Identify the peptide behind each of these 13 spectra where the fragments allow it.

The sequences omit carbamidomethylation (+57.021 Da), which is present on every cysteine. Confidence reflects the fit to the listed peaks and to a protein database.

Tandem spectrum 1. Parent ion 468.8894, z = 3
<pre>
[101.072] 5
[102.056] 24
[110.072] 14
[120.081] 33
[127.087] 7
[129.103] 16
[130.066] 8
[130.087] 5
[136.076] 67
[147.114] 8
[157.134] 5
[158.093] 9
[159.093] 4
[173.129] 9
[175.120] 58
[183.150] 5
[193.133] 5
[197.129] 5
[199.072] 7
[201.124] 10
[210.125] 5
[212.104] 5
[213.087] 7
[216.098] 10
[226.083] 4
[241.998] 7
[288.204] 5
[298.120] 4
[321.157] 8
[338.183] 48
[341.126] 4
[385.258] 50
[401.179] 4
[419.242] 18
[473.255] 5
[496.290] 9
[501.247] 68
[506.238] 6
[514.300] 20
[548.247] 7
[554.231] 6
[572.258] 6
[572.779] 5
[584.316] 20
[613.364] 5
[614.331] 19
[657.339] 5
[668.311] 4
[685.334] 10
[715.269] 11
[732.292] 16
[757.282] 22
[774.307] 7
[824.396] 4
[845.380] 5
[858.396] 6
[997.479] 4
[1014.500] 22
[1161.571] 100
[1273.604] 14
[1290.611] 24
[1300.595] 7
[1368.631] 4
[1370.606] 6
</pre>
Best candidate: NEFREDLYYR (0.99)
What each peak is: 1161.571 -> y8, 501.247 -> y3, 136.076 -> imm. Y, 175.120 -> y1, 338.183 -> y2, 120.081 -> imm. F, 1290.611 -> y9, 102.056 -> imm. E, 1014.500 -> y7, 614.331 -> y4, 216.098 -> a2, 158.093 -> y1-NH3, 321.157 -> y2-NH3, 548.247 -> internal-FRED, 774.307 -> b6-NH3, 858.396 -> y6, 572.779 -> y8-NH3²⁺, 997.479 -> y7-NH3, 226.083 -> b2-H2O, 401.179 -> internal-RED

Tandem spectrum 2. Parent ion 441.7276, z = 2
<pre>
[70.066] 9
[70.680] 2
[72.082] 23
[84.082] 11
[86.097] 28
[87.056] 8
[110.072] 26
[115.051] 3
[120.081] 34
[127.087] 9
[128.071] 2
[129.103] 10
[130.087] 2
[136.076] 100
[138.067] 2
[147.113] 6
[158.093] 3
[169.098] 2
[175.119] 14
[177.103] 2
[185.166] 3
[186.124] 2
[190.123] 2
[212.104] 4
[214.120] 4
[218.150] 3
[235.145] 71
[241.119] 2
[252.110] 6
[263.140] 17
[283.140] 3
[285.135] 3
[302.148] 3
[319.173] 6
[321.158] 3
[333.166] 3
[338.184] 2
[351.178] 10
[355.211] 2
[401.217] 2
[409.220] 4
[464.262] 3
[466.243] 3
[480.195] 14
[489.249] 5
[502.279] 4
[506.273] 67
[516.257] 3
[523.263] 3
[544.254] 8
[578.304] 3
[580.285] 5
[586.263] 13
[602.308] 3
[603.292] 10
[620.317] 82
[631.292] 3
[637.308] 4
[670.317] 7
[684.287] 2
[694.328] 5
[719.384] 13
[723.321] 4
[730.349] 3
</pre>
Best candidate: YVNPAYR (0.99)
What each peak is: 136.076 -> imm. Y, 620.317 -> y5, 235.145 -> a2, 506.273 -> y4, 72.082 -> imm. V, 263.140 -> b2, 175.119 -> y1, 719.384 -> y6, 603.292 -> y5-NH3, 70.066 -> imm. P, 87.056 -> imm. N, 489.249 -> y4-NH3, 409.220 -> y3, 214.120 -> internal-VN, 212.104 -> internal-NP, 158.093 -> y1-NH3, 283.140 -> internal-NPA, 302.148 -> y5-NH3²⁺, 321.158 -> y2-NH3, 338.184 -> y2, 169.098 -> internal-PA, 186.124 -> internal-VN-CO

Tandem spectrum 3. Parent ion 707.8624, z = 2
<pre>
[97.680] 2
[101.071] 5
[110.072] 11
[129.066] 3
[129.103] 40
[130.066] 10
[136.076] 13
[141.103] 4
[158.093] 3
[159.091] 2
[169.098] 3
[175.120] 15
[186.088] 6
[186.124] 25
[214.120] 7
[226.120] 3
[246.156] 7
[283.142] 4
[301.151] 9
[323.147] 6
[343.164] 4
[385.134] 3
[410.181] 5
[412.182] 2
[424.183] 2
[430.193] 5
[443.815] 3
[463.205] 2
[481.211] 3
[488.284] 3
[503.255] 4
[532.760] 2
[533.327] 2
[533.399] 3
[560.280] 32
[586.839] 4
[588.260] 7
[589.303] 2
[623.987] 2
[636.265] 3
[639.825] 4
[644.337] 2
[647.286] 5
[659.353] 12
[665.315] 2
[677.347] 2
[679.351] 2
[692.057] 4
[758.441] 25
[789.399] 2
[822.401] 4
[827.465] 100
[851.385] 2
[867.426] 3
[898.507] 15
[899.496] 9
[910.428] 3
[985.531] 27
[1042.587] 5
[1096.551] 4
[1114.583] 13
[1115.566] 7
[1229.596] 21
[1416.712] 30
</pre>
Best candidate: GKDESAPELALER (0.99)
What each peak is: 827.465 -> y7, 985.531 -> y9, 186.124 -> b2, 1229.596 -> y11, 175.120 -> y1, 898.507 -> y8, 1114.583 -> y10, 301.151 -> b3, 588.260 -> b6, 430.193 -> b4, 1096.551 -> y10-H2O, 343.164 -> b7²⁺, 283.142 -> b3-H2O, 910.428 -> b9-NH3, 158.093 -> y1-NH3, 169.098 -> b2-NH3, 488.284 -> y4, 679.351 -> y12²⁺, 412.182 -> b4-H2O

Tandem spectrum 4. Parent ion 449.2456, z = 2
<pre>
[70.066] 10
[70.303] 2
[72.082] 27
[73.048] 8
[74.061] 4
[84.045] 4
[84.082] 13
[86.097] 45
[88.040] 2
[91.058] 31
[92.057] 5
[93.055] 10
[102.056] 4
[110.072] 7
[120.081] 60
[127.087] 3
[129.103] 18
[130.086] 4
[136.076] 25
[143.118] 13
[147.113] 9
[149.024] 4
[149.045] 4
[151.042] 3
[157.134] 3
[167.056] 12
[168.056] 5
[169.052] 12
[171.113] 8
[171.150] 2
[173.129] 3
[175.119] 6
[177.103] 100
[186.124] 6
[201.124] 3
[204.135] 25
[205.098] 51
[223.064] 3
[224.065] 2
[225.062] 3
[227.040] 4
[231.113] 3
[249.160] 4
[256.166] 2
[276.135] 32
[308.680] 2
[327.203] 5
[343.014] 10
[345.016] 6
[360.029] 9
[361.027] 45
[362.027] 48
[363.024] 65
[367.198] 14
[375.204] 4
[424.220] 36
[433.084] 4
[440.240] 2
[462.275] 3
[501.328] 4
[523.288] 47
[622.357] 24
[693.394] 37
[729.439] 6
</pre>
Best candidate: GFAVVGYGK (0.99)
What each peak is: 177.103 -> a2, 120.081 -> imm. F, 205.098 -> b2, 523.288 -> y5, 693.394 -> y7, 424.220 -> y4, 276.135 -> b3, 72.082 -> imm. V, 204.135 -> y2, 136.076 -> imm. Y, 622.357 -> y6, 129.103 -> y1-H2O, 367.198 -> y3, 143.118 -> internal-AV-CO, 84.082 -> imm. K-NH3, 147.113 -> y1, 171.113 -> internal-AV, 186.124 -> y2-H2O, 327.203 -> internal-AVVG, 375.204 -> b4, 130.086 -> y1-NH3, 256.166 -> internal-VVG, 440.240 -> precursor-H2O²⁺

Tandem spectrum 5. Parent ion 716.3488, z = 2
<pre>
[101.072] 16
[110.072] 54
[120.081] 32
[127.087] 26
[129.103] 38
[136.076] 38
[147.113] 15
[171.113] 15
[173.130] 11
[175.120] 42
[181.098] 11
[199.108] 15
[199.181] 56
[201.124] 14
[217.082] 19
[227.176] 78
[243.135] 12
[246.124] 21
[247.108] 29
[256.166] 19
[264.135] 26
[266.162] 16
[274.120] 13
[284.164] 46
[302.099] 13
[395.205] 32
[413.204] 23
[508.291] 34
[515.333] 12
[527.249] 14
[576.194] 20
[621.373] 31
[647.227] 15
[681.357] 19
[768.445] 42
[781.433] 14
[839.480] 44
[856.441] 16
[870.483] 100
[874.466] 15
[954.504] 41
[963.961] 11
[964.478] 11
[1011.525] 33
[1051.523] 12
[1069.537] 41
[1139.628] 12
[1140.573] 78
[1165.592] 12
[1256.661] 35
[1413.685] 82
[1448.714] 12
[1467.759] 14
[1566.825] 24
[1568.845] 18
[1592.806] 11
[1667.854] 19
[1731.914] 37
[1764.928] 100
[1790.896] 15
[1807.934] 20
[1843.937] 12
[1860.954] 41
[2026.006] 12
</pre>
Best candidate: QYADDAFIIGYR (0.99)
What each peak is: 1140.573 -> y10, 839.480 -> y7, 175.120 -> y1, 768.445 -> y6, 954.504 -> y8, 1069.537 -> y9, 136.076 -> imm. Y, 508.291 -> y4, 395.205 -> y3, 120.081 -> imm. F, 621.373 -> y5, 264.135 -> a2, 576.194 -> b5-NH3, 101.072 -> a1, 647.227 -> b6-NH3, 274.120 -> b2-H2O, 302.099 -> internal-ADD, 1051.523 -> y9-H2O

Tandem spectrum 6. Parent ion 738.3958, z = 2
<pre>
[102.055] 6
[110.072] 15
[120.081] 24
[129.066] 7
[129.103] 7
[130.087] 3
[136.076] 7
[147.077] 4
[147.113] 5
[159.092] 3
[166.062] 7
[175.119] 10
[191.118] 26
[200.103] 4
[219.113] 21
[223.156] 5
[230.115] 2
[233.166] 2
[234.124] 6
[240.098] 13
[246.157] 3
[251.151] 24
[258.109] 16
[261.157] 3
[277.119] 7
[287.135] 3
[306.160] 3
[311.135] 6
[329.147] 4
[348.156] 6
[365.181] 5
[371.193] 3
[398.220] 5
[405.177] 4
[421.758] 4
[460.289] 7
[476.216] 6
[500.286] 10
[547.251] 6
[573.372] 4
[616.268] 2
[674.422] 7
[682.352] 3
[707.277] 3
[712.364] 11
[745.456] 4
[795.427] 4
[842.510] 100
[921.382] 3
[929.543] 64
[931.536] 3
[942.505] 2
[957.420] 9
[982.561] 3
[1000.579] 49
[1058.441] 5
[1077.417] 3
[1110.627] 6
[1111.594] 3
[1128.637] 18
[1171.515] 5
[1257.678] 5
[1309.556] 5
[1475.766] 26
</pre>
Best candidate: AFEQASPATITLAR (0.99)
What each peak is: 842.510 -> y8, 929.543 -> y9, 1000.579 -> y10, 191.118 -> a2, 120.081 -> imm. F, 219.113 -> b2, 1128.637 -> y11, 258.109 -> internal-EQ, 240.098 -> internal-EQ-H2O, 175.119 -> y1, 674.422 -> y6, 460.289 -> y4, 277.119 -> internal-FE, 1110.627 -> y11-H2O, 311.135 -> internal-EQA-H2O, 547.251 -> b5, 348.156 -> b3, 102.055 -> imm. E, 476.216 -> b4, 1257.678 -> y12, 421.758 -> y8²⁺, 200.103 -> internal-QA, 405.177 -> internal-FEQ, 745.456 -> y7, 573.372 -> y5, 329.147 -> internal-EQA, 287.135 -> internal-QAS, 246.157 -> y2, 982.561 -> y10-H2O, 616.268 -> b6-H2O, 230.115 -> internal-EQ-CO

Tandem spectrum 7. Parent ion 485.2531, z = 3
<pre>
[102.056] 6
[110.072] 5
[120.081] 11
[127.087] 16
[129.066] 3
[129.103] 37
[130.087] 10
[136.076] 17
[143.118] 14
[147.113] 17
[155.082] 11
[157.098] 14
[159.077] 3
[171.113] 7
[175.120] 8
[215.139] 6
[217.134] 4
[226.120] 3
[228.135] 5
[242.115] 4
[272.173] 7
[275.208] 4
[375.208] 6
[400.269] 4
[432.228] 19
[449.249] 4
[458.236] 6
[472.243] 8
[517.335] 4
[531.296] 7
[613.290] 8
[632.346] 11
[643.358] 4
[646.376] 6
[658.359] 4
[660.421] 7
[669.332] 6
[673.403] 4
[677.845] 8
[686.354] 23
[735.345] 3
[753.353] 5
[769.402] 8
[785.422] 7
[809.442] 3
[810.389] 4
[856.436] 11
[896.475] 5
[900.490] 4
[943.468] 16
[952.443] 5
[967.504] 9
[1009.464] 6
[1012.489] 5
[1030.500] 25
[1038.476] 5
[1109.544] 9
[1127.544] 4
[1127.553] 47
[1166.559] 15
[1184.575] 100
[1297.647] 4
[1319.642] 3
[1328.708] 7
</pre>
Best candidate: VGIGPSSSHTVGPMK (0.99)
What each peak is: 1184.575 -> y12, 1127.553 -> y11, 129.103 -> a2, 1030.500 -> y10, 432.228 -> y4, 147.113 -> y1, 127.087 -> internal-GP-CO, 943.468 -> y9, 1166.559 -> y12-H2O, 143.118 -> internal-GI-CO, 157.098 -> b2, 632.346 -> y6, 155.082 -> internal-GP, 856.436 -> y8, 130.087 -> y1-NH3, 1109.544 -> y11-H2O, 769.402 -> y7, 472.243 -> y9²⁺, 677.845 -> y14²⁺, 531.296 -> y5, 171.113 -> internal-GI, 669.332 -> y14-NH3²⁺, 375.208 -> y3, 1012.489 -> y10-H2O, 228.135 -> internal-GIG, 110.072 -> imm. H, 242.115 -> internal-GPS

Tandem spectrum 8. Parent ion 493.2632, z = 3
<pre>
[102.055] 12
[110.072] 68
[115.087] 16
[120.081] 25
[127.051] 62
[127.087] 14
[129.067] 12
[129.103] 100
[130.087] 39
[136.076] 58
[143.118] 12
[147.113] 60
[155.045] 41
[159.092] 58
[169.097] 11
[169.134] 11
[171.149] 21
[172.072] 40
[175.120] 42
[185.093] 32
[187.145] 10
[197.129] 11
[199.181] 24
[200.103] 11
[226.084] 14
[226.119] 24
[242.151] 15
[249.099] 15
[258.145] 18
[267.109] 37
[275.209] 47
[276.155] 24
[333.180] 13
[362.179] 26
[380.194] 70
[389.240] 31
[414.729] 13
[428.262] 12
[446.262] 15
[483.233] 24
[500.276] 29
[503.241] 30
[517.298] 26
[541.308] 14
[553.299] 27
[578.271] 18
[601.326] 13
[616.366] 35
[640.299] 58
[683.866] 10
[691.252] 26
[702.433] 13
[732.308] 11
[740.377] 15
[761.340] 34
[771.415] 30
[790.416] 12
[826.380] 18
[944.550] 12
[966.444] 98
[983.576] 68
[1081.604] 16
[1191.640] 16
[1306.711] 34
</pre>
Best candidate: GNPQHTNLVQIEK (0.99)
What each peak is: 129.103 -> y1-H2O, 110.072 -> imm. H, 147.113 -> y1, 155.045 -> b2-NH3, 172.072 -> b2, 130.087 -> y1-NH3, 616.366 -> y5, 1306.711 -> y11, 389.240 -> y3, 500.276 -> y4-NH3, 517.298 -> y4, 276.155 -> y2, 258.145 -> y2-H2O, 578.271 -> internal-PQHTN, 1191.640 -> y10-H2O, 1081.604 -> y9, 541.308 -> y9²⁺, 102.055 -> imm. E, 944.550 -> y8, 732.308 -> b7-NH3

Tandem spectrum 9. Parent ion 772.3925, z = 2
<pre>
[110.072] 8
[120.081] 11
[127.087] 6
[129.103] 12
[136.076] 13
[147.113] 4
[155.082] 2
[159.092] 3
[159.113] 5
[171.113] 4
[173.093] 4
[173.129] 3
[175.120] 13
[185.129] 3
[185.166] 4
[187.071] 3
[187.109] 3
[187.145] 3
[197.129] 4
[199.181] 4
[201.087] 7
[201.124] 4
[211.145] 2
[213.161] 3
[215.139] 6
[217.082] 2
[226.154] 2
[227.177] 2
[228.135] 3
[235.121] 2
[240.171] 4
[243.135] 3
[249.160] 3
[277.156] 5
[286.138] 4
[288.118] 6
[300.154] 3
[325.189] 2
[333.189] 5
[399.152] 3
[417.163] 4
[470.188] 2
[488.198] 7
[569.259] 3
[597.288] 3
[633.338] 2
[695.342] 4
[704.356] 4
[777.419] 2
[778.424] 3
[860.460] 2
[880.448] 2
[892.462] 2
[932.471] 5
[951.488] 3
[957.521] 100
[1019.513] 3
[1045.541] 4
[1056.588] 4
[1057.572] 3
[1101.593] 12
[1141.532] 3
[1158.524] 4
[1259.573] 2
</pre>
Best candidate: AETDAVPMLLEQAR (0.90)
What each peak is: 957.521 -> y8, 175.120 -> y1, 488.198 -> b5, 201.087 -> b2, 215.139 -> internal-LE-CO, 288.118 -> internal-TDA, 1056.588 -> y9, 173.093 -> a2, 199.181 -> internal-LL-CO, 286.138 -> internal-DAV, 417.163 -> b4, 197.129 -> internal-VP, 171.113 -> internal-AV, 243.135 -> internal-LE, 399.152 -> b4-H2O, 187.071 -> internal-DA, 569.259 -> b6-H2O, 217.082 -> internal-TD, 227.177 -> internal-LL, 470.188 -> b5-H2O, 860.460 -> y7

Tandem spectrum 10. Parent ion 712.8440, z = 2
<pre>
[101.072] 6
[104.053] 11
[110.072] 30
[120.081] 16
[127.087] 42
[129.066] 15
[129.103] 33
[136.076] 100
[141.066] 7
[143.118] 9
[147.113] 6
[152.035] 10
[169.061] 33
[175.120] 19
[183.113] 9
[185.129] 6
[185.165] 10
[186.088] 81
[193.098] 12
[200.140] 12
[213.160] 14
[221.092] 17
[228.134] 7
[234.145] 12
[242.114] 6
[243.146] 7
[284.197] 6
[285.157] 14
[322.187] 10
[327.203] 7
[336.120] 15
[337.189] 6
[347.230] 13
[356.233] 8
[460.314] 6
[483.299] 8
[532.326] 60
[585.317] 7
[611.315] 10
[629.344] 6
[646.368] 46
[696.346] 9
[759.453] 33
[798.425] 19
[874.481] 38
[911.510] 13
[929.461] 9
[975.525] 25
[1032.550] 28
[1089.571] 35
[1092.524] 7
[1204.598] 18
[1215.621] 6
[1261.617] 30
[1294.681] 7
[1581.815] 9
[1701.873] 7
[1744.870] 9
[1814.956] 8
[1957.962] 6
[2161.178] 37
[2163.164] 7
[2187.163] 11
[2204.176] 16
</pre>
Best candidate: YGDGGTDINPLFR (0.50); alternatively YGDGGTDINPIFR (0.50)
What each peak is, assuming the first: 136.076 -> imm. Y, 532.326 -> y4, 646.368 -> y5, 874.481 -> y7, 1089.571 -> y10, 759.453 -> y6, 1261.617 -> y12, 1032.550 -> y9, 975.525 -> y8, 175.120 -> y1, 1204.598 -> y11, 221.092 -> b2, 120.081 -> imm. F, 336.120 -> b3, 200.140 -> internal-IN-CO, 193.098 -> a2, 322.187 -> y2, 228.134 -> internal-IN, 629.344 -> y5-NH3

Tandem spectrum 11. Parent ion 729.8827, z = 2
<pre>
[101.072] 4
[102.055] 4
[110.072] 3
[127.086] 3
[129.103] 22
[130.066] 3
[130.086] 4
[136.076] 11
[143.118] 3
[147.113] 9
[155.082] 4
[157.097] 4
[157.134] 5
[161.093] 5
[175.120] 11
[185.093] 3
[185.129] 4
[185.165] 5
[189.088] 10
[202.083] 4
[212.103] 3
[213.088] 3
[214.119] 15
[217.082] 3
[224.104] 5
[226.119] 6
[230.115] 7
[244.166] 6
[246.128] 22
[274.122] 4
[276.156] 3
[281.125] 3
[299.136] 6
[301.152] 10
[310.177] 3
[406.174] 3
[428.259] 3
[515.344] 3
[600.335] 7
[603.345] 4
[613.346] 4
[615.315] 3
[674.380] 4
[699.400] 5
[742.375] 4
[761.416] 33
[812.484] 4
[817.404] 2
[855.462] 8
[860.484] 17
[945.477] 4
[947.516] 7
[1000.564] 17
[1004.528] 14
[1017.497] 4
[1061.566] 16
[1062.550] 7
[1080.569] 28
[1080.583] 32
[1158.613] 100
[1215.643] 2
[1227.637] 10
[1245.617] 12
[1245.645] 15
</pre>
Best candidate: VNSPGGSVSASEVIR (0.99)
What each peak is: 1158.613 -> y12, 761.416 -> y7, 860.484 -> y8, 1061.566 -> y11, 1245.645 -> y13, 214.119 -> b2, 1004.528 -> y10, 175.120 -> y1, 301.152 -> b3, 1227.637 -> y13-H2O, 189.088 -> internal-SE-CO, 947.516 -> y9, 299.136 -> internal-NSP, 157.097 -> internal-SP-CO, 603.345 -> y5, 102.055 -> imm. E, 202.083 -> internal-NS, 674.380 -> y6, 155.082 -> internal-PG, 185.093 -> internal-SP, 212.103 -> internal-PGG, 217.082 -> internal-SE, 281.125 -> internal-NSP-H2O, 127.086 -> internal-PG-CO

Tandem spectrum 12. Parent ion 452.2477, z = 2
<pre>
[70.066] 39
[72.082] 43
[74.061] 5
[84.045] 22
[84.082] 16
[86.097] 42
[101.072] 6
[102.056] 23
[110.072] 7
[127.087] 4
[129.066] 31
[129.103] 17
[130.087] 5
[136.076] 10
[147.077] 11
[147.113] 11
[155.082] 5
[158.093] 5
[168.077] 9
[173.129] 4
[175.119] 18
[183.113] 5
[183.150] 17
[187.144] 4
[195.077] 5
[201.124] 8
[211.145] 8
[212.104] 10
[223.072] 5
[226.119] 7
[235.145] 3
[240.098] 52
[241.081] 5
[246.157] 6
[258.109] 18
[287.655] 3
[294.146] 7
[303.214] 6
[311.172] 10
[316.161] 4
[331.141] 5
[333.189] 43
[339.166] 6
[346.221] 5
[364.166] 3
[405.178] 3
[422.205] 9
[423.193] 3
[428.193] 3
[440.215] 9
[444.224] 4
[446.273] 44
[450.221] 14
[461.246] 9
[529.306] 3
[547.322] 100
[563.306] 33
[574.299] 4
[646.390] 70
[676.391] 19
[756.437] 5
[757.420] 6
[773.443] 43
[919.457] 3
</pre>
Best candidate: EQVTLSAR (0.99)
What each peak is: 547.322 -> y5, 646.390 -> y6, 240.098 -> b2-H2O, 446.273 -> y4, 333.189 -> y3, 72.082 -> imm. V, 86.097 -> imm. L/I, 102.056 -> a1, 84.045 -> imm. E-H2O, 175.119 -> y1, 258.109 -> b2, 440.215 -> b4-H2O, 201.124 -> internal-VT, 101.072 -> imm. Q, 757.420 -> y7-NH3, 246.157 -> y2, 339.166 -> b3-H2O, 241.081 -> b2-NH3, 183.113 -> internal-VT-H2O, 74.061 -> imm. T, 158.093 -> y1-NH3, 756.437 -> y7-H2O, 316.161 -> y3-NH3, 173.129 -> internal-VT-CO, 529.306 -> y5-H2O

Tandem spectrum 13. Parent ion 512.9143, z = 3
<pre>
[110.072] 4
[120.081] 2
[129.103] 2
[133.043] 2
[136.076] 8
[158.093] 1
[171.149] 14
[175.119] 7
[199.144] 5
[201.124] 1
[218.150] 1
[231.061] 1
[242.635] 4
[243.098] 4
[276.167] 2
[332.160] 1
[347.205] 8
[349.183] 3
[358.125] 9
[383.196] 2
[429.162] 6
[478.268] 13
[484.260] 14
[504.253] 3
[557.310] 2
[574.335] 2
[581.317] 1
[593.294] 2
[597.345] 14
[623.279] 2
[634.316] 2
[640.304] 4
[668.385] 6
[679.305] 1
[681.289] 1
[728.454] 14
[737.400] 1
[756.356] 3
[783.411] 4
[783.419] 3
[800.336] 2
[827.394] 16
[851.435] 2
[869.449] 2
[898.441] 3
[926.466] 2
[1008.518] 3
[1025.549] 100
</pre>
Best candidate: KAFINYCQYSSR (0.90)
What each peak is: 136.076 -> imm. Y, 347.205 -> b3, 175.119 -> y1, 640.304 -> y5, 349.183 -> y3, 557.310 -> b5-NH3, 574.335 -> b5, 800.336 -> y6, 120.081 -> imm. F, 623.279 -> y5-NH3, 133.043 -> imm. C(cam), 332.160 -> y3-NH3, 737.400 -> b6, 158.093 -> y1-NH3

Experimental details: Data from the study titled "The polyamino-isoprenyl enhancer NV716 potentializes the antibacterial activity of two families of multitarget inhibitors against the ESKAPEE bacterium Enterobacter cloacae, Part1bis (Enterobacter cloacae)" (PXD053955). The biological material was derived from Enterobacter cloacae. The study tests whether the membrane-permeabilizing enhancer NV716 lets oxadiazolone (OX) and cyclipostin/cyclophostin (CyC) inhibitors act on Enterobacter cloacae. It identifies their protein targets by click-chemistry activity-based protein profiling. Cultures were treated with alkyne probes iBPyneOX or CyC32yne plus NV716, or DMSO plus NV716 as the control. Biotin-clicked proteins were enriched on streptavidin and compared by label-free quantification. Protein cleavage by trypsin. The instrument used was Q Exactive Plus. The software merged each recognised isotope cluster into one peak at charge 1.